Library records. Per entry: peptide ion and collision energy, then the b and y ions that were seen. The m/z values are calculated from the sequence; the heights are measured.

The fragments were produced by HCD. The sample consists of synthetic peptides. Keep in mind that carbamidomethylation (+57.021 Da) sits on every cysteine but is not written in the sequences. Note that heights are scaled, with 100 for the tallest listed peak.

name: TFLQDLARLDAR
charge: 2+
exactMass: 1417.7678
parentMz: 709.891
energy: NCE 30
m_z: [175.119,246.156,249.123,407.748,585.833,1173.626,1244.663]
relInt: [9,100,9,21,3,88,3]
assignment: ["y1","y2","b2","y7(2+)","y10(2+)","b10","b11"]

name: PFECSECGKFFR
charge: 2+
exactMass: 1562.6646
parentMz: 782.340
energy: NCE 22
m_z: [175.119,245.128,322.187,374.171,469.256,534.202,595.758,597.351,621.234,654.372,660.279,733.813,750.276,814.403,910.307,943.445,1030.477,1095.423,1190.508,1242.492,1319.551,1389.560,1466.619]
relInt: [24,38,23,48,51,25,19,5,7,23,100,83,19,40,10,20,35,30,61,13,48,15,7]
assignment: ["y1","b2","y2","b3","y3","b4","y9(2+)","y4","b5","y5","y10(2+)","y11(2+)","b6","y6","b7","y7","y8","b9","y9","b10","y10","b11","y11"]

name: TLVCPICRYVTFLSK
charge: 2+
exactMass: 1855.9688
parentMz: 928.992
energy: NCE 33
m_z: [147.113,215.139,234.145,314.207,347.229,474.238,494.297,500.757,582.289,595.345,631.823,682.347,692.376,755.881,772.392,821.926,857.477,878.468,1000.507,1013.578,1163.570,1173.609,1262.638,1286.693,1363.686,1383.745,1510.755,1543.776,1623.839,1642.844,1710.871]
relInt: [18,100,62,37,27,9,12,2,2,17,6,5,17,4,26,17,5,5,4,5,5,6,15,2,13,57,13,23,13,7,4]
assignment: ["y1","b2","y2","b3","y3","b4","y4","b8(2+)","b9(2+)","y5","b10(2+)","b11(2+)","y11(2+)","b12(2+)","y12(2+)","y13(2+)","y7","y14(2+)","b8","y8","b9","y9","b10","y10","b11","y11","b12","y12","b13","y13","b14"]

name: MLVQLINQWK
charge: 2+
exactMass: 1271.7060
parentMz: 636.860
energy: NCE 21
m_z: [147.113,245.132,333.192,344.200,461.251,465.264,472.259,514.798,571.340,575.294,585.343,688.378,698.427,801.462,812.470,929.520,940.528,1028.589,1126.608,1141.673]
relInt: [23,100,24,49,12,12,28,79,12,63,46,82,27,64,6,98,11,76,20,8]
assignment: ["y1","b2","y2","b3","y3","y7(2+)","b4","y8(2+)","y9(2+)","y4","b5","y5","b6","y6","b7","y7","b8","y8","b9","y9"]

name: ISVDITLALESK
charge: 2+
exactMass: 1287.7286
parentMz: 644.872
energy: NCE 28
m_z: [147.113,201.123,234.145,300.192,363.187,415.219,437.766,476.271,528.303,544.814,547.309,588.330,629.350,660.393,761.440,813.472,874.524,989.551,1088.620,1175.652]
relInt: [5,61,17,3,13,43,2,19,8,3,32,2,3,33,95,3,39,100,68,68]
assignment: ["y1","b2","y2","b3","y3","b4","y8(2+)","y4","b5","y10(2+)","y5","y11(2+)","b6","y6","y7","b8","y8","y9","y10","y11"]

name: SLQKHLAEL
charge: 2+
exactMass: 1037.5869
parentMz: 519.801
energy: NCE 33
m_z: [132.102,201.123,261.145,297.672,329.182,354.214,389.732,419.743,454.253,476.285,582.325,594.336,710.420,778.457,838.478,907.500]
relInt: [84,100,23,11,18,49,36,23,75,26,56,43,54,77,67,38]
assignment: ["y1","b2","y2","b5(2+)","b3","b6(2+)","b7(2+)","y7(2+)","b8(2+)","y8(2+)","y5","b5","y6","b7","y7","b8"]